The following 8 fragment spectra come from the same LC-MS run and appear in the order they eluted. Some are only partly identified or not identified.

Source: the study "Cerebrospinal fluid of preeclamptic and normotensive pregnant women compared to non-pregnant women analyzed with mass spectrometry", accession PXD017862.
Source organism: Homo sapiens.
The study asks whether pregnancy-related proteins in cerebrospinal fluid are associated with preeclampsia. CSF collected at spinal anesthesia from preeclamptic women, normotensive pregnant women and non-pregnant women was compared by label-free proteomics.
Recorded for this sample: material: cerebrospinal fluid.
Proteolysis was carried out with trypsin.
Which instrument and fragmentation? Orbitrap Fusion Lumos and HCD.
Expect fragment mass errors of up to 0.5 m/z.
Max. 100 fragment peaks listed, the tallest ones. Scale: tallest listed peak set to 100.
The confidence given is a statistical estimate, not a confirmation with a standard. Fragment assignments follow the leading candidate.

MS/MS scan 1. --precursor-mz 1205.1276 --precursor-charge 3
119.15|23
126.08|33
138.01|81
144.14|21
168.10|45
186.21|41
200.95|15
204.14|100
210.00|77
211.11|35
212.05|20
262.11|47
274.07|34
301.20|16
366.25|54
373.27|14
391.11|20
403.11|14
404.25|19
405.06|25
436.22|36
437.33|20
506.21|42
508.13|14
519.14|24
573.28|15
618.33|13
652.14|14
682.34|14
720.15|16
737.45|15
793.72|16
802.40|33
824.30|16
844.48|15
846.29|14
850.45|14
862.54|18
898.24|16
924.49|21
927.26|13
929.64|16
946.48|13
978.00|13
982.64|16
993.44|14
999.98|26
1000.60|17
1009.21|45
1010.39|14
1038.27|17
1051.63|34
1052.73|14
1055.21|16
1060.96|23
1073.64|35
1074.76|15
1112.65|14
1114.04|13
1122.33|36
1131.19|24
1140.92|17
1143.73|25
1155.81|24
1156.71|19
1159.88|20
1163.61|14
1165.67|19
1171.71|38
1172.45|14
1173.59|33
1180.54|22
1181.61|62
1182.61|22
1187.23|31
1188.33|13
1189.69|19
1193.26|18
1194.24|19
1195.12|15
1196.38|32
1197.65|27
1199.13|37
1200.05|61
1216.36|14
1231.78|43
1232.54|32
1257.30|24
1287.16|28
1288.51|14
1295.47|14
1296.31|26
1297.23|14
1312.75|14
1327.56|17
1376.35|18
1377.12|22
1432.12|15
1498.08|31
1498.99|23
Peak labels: y4 436.22; y5 +H 573.28; y7 +NY 850.45; y9 +C(+57.02)W 1196.38; y10 +M 1327.56; y15++ 1009.21; y16++ +E 1073.64; y17++ +N(+0.98) 1131.19; y18++ +T 1181.61; y19++ +T 1231.78; y23++ 1498.08; b2 +TC(+57.02) 262.11; b5 +QDI 618.33; b18++ 1143.73; b19-H2O++ 1200.05; prec-H2O+++ 1199.13
Ranked matches:
1. TC(+57.02)QDINEC(+57.02)ETTN(+0.98)EC(+57.02)REDEMC(+57.02)WNYHGGFR selected as M+1, probability 55%
2. TC(+57.02)Q(+0.98)DINEC(+57.02)ETTN(+0.98)EC(+57.02)REDEMC(+57.02)WNYHGGFR, probability 25%
3. TC(+57.02)Q(+0.98)DINEC(+57.02)ETTNEC(+57.02)REDEMC(+57.02)WNYHGGFR selected as M+1, probability 5%
Either deamidation, or the instrument picked a heavier isotope.
Species: Homo sapiens

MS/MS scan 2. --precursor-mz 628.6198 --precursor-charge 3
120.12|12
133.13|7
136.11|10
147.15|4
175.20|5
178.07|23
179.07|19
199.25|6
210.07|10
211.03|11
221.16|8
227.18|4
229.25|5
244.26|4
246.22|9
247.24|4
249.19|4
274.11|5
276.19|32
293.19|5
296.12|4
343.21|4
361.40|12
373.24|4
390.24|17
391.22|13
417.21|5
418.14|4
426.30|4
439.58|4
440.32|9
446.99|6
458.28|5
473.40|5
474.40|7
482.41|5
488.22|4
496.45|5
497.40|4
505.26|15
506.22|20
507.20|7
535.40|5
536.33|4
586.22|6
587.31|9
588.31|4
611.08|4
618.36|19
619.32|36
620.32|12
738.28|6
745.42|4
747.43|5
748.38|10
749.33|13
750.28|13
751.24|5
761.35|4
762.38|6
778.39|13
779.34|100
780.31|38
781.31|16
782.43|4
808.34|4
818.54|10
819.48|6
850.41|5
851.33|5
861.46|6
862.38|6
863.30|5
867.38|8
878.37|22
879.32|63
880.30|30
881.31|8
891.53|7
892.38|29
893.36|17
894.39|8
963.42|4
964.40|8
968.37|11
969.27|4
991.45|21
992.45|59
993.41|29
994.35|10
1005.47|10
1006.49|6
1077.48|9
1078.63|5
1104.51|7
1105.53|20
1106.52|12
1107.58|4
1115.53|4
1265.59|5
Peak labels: y1 +R 175.20; y2 +T 276.19; y3 +N(+0.98) 391.22; y4 +D 506.22; y5 +L 619.32; y6 +C(+57.02) 779.34; y6++ 390.24; y7 +L 892.38; y8 +L 1005.47; b3 +ADR 343.21; b4 +D 458.28; b5 +Q(+0.98) 587.31; b7 +YE 879.32; b7++ 440.32; b8 +L 992.45; b9 +L 1105.53; b10 +C(+57.02) 1265.59; b12++ +LD 747.43; y3-H2O 373.24; y6-H2O 761.35; immonium Y 136.11; y4 13C 507.20; b5 13C 588.31; y5 13C 620.32; y6 13C 780.31; b7 13C 880.30; y7 13C 893.36; b8 13C 993.41; y8 13C 1006.49; b9 13C 1106.52
Ranked matches:
1. ADRDQ(+0.98)YELLC(+57.02)LDN(+0.98)TR, probability 90%
Molecular formula: C77H122N22O31S; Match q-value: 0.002; Species: Homo sapiens; Order taken from the database: A1-R3, Y6-E7

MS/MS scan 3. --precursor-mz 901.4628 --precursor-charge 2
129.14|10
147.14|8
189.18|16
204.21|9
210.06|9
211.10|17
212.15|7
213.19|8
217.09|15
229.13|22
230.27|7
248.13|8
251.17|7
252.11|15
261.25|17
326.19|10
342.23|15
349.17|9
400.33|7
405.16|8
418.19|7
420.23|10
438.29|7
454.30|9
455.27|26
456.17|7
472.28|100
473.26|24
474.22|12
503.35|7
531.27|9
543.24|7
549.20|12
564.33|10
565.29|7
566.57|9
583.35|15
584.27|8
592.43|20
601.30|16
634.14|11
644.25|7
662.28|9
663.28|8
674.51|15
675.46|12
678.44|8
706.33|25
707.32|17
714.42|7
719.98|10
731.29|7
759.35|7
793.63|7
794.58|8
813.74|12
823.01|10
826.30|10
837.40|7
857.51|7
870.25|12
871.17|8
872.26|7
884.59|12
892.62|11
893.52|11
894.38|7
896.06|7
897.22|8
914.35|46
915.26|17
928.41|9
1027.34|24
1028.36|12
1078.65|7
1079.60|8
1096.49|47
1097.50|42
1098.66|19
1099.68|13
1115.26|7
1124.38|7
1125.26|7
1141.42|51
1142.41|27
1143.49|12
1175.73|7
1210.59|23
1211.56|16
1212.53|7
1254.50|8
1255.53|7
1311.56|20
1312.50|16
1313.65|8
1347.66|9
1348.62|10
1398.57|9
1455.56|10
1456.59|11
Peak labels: -
Ranked matches: unidentified

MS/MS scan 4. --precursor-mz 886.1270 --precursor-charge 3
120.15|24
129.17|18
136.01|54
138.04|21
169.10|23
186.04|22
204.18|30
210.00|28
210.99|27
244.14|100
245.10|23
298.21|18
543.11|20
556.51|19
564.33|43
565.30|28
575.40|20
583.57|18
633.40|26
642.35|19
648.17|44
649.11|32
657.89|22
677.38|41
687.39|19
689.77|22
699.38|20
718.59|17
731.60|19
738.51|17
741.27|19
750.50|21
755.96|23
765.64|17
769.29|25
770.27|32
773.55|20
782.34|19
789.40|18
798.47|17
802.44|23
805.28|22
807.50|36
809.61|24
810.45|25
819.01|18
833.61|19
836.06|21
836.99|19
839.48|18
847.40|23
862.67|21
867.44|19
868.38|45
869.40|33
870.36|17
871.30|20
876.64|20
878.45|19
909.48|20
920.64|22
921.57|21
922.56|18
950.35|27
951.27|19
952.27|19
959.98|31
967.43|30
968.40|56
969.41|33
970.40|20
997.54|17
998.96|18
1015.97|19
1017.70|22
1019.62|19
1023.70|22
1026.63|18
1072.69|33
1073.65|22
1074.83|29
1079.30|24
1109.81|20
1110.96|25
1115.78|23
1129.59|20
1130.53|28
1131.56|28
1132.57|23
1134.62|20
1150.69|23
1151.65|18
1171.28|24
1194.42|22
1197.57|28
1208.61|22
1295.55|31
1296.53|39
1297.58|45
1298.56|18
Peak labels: y3 +PAG 244.14; y8 750.50; y9 +G 807.50; y10 +L 920.64; y11 +V 1019.62; y18++ 909.48; y19++ +T 959.98; b8 839.48; b9 +E 968.40; b11 +PE 1194.42; b12++ +A 633.40; b22++ 1150.69; b9 13C 969.41
Ranked matches:
1. VHVSEEGTEPEAMLQVLGPKPALPAG, probability 90%
Molecular formula: C117H190N30O38S; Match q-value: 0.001; Species: Homo sapiens; Order taken from the database: V1-G7, P10-E11, M13-Q15, P19-A22, P24-G26

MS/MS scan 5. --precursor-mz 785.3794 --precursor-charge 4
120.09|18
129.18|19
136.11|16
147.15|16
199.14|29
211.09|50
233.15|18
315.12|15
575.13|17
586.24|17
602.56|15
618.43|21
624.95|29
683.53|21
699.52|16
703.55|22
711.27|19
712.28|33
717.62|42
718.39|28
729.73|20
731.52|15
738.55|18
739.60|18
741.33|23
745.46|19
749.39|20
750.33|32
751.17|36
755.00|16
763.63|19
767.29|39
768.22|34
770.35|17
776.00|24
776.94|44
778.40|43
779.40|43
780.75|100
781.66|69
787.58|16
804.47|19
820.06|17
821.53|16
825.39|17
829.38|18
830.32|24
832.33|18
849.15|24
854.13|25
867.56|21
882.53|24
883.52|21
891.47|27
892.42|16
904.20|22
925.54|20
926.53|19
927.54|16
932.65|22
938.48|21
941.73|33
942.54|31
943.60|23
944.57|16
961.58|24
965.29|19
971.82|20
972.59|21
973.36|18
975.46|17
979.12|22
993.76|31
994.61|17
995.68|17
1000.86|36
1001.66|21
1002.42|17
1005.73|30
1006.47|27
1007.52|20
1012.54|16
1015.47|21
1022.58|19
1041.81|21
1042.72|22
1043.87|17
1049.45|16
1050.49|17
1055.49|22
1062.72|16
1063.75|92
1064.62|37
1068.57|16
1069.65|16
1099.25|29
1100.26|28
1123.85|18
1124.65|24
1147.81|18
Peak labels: -
Ranked matches: no reliable match

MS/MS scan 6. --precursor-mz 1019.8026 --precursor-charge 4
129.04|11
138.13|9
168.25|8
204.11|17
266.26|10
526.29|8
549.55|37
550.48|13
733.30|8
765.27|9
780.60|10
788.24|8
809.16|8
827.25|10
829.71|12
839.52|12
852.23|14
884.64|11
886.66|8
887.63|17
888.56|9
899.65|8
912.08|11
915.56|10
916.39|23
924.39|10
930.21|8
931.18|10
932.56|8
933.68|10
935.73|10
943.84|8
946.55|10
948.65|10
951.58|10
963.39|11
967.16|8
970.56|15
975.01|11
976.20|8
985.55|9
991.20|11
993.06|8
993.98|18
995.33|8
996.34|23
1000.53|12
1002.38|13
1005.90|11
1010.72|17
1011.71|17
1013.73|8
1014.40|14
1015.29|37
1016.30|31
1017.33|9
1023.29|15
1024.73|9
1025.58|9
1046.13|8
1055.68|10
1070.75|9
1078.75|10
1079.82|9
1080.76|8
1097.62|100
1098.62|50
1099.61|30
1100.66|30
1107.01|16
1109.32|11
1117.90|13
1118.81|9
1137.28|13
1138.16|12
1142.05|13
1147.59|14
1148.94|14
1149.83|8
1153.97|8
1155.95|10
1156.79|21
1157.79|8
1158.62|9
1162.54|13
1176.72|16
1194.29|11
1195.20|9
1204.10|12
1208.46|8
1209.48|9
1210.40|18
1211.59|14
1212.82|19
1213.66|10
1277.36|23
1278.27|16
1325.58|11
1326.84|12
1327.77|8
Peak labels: y7 887.63; y8 +I 1000.53; y9 +P 1097.62; y9++ 549.55; y11 +N(+0.98)L 1325.58; y18++ 1024.73; b9 985.55; b15++ 829.71; b23++ 1212.82; b23+++ 809.16; prec-H2O++++ 1015.29; y7 13C 888.56; y9 13C 1098.62
Ranked matches:
1. VTGWGNLKETWTANVGKGQPSVLQVVN(+0.98)LPIVERPVC(+57.02)K selected as M+1, probability 75%
2. VTGWGNLKETWTANVGKGQPSVLQ(+0.98)VVNLPIVERPVC(+57.02)K selected as M+1, probability 10%
Species: Homo sapiens

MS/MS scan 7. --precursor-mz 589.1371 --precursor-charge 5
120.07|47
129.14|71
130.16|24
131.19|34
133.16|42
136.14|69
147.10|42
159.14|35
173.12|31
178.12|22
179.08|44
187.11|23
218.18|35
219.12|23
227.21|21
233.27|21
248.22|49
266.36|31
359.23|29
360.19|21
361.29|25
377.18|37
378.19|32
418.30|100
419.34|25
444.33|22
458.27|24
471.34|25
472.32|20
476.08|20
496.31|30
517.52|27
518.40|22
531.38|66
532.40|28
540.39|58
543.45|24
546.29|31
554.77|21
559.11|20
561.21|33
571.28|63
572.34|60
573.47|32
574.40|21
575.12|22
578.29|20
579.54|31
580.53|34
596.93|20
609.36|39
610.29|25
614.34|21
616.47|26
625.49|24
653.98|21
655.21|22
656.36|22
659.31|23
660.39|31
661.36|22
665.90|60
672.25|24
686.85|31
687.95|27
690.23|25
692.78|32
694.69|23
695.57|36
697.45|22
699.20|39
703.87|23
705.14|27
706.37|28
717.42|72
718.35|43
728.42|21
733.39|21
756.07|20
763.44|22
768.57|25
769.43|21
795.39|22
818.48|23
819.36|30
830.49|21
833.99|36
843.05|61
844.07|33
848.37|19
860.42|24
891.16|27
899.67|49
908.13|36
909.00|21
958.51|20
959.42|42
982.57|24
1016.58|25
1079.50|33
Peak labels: y1 +K 147.10; y2 +T 248.22; y3 +I 361.29; y4 +G 418.30; y5 +L 531.38; y5++ 266.36; y6 +Q(+0.98) 660.39; y7 +G 717.42; y8 +L 830.49; y10 +SV 1016.58; y14++ 768.57; b2 +SA 159.14; b4 +SL 359.23; b5 +H 496.31; b6 +L 609.36; b7 +P 706.37; b16++ 843.05; b17++ +L 899.67; y1-H2O 129.14; a2 131.19; a3 218.18; immonium Y 136.14; y4 13C 419.34; y5 13C 532.40; y7 13C 718.35
Ranked matches:
1. SASLHLPKLSITGTYDLKSVLGQ(+0.98)LGITK, probability 95%
Molecular formula: C133H225N33O41; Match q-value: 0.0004; Species: Homo sapiens; Order taken from the database: S1-A2, S3-L4, K8-T14, Y15-D16, S19-V20

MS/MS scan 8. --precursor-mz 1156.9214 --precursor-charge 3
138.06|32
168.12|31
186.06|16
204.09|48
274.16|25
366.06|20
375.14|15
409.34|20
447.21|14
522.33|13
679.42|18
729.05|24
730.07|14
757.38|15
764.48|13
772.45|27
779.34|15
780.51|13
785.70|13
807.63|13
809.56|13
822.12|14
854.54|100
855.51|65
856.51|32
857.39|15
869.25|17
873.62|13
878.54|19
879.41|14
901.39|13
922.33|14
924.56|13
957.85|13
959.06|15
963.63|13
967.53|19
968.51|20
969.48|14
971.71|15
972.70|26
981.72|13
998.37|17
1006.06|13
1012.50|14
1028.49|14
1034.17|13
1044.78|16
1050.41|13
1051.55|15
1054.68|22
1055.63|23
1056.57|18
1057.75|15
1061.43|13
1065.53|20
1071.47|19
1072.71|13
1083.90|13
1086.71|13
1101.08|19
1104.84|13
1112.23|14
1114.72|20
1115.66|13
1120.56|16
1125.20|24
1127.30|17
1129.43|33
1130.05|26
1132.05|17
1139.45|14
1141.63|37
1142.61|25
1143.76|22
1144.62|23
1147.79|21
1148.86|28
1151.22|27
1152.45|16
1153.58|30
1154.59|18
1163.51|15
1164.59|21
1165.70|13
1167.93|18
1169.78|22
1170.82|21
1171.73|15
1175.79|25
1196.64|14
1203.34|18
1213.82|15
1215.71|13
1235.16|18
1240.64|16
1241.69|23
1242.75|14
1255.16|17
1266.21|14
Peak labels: y6 757.38; y7 +P 854.54; y8 +L 967.53; y9 +S 1054.68; y10 +S 1141.63; y11 +V 1240.64; y17++ 963.63; b2 +NA 186.06; b12++ 679.42; b14++ +DA 772.45; b15++ +V 822.12; b16++ +I 878.54; b19++ +VC(+57.02)D 1065.53; b21++ +VV 1164.59; b2-H2O 168.12; b10-H2O 1153.58; prec-H2O+++ 1151.22; y7 13C 855.51; y10 13C 1142.61; b10-H2O 13C 1154.59
Ranked matches:
1. NAPTPQ(+0.98)EFREGEDAVIVC(+57.02)DVVSSLPPTIIWK, probability 70%
2. NAPTPQEFR(+0.98)EGEDAVIVC(+57.02)DVVSSLPPTIIWK, probability 5%
3. NAPTPQEFREGEDAVIVC(+57.02)DVVSSLPPTIIWK selected as M+1, probability 5%
Species: Homo sapiens